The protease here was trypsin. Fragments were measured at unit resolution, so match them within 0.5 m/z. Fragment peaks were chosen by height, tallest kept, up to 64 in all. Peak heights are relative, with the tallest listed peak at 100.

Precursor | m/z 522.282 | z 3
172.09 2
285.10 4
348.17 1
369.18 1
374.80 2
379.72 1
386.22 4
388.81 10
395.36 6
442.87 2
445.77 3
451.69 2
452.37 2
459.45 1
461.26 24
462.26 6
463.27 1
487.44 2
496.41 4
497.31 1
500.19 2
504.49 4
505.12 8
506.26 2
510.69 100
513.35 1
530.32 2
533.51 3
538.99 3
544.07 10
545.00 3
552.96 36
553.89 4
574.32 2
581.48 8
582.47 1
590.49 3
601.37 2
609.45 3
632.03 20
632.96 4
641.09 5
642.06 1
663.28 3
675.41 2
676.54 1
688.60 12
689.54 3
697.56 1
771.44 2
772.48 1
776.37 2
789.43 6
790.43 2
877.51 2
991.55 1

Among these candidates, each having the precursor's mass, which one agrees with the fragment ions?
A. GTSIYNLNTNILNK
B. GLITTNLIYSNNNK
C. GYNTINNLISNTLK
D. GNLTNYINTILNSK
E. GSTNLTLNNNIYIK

Answer: D

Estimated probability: 0.99
Explained peaks:
285.10 b3
386.22 b4
388.81 b7^2
395.36 y7^2
442.87 y8-H2O^2
445.77 b8^2
451.69 y8^2
461.26 y4
462.26 y4 isotope
496.41 b9^2
533.51 y9^2
544.07 b10-H2O^2
552.96 b10^2
574.32 y5
581.48 y10-H2O^2
590.49 y10^2
609.45 b11^2
632.03 y11-H2O^2
641.09 y11^2
663.28 b6
688.60 y12-H2O^2
789.43 y7
790.43 y7 isotope